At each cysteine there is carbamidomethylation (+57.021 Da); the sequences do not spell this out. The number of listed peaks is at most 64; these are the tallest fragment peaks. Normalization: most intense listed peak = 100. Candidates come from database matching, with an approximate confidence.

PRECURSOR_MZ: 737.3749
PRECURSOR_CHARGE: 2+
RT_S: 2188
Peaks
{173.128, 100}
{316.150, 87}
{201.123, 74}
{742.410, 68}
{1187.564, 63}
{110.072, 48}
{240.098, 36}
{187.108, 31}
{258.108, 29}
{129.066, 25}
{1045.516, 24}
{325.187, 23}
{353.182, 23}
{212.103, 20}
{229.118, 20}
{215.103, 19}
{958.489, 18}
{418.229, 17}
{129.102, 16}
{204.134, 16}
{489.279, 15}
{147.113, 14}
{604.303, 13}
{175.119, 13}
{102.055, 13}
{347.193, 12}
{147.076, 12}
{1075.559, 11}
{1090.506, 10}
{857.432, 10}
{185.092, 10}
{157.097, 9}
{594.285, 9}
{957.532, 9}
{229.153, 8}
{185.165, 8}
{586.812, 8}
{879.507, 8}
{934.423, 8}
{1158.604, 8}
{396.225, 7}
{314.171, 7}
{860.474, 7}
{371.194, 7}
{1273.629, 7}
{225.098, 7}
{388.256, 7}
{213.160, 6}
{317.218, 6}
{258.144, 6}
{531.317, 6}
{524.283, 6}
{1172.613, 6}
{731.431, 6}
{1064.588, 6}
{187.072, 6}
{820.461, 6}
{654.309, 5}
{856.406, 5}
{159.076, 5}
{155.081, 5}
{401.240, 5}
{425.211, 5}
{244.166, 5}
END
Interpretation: DVSPSQETELALGK (probable)
Formula: C62H104N16O25
Matched intensity: 14%
Bond coverage: 9 of 13
Protein match: Microtubule-associated protein (MAP4, A0A8C0P3H4)
Taxon: Canis lupus
Measured neutral mass: 1472.735 Da
Order not shown by the fragments: D1-V2, S5-Q6, T8-L10
Labelled peaks: imm(E) (102.055), y1-18 (129.102), y1 (147.113), a2 (187.108), y2 (204.134), b2 (215.103), y3 (317.218), y4 (388.256), y11^2 (586.812), y7 (731.431), y8 (860.474), y10 (1075.559), y11 (1172.613)

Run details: The sample originates from Canis lupus familiaris. The study asks how infection with canid alphaherpesvirus 1 changes canine adipose-derived mesenchymal stem cells. Cells from six donor dogs were left uninfected or infected, and the proteins they secreted into serum-free medium over 48 hours were profiled by label-free LC-MS/MS. Experimental condition: material: secretome (conditioned medium) of adipose-derived mesenchymal stem cells; medium: DMEM low glucose. Digested with trypsin. The instrument in this experiment was Q Exactive Plus.